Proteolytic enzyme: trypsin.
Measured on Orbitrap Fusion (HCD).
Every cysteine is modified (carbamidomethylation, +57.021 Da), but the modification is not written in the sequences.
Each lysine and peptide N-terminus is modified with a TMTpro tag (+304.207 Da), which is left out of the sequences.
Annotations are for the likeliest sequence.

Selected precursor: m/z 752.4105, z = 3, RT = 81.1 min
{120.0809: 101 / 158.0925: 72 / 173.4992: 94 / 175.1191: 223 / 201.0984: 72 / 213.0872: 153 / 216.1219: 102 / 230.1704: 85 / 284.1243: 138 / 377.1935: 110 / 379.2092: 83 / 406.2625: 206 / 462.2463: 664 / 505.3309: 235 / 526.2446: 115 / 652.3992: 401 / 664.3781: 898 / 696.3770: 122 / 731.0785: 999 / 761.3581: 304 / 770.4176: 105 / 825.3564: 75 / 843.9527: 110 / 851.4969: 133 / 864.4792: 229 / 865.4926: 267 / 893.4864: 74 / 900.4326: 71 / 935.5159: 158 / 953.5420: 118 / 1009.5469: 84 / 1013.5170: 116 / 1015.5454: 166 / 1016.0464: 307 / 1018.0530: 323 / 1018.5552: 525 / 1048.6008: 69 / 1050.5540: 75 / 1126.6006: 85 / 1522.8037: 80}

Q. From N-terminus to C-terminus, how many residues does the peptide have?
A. 17 residues in total.

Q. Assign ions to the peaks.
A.
175.1191 y(1)
379.2092 y(3)
526.2446 y(4)
825.3564 y(7)
696.3770 y(12)^2+
406.2625 b(1)
505.3309 b(2)
652.3992 b(3)
864.4792 b(5)
935.5159 b(6)
1048.6008 b(7)
865.4926 b(13)^2+
158.0925 y(1)-NH3
462.2463 y(4)-CH4SO
761.3581 y(7)-CH4SO
664.3781 y(12)-CH4SO^2+
731.0785 parent-CH4SO^3+
284.1243 int PDA
120.0809 imm. F

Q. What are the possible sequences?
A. TVFPDAIIIRPSDM(+15.99)FGR 99%

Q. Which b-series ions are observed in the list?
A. b1, b2, b3, b5, b6, b7 and b13.

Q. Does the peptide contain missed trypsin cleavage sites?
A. It has none.

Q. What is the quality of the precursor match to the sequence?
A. Theoretical m/z 752.4108; mass error -0.4 ppm.

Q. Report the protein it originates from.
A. NADH dehydrogenase [ubiquinone] 1 alpha subcomplex subunit 9, mitochondrial (Ndufa9, Q5BK63), residues 193 to 209.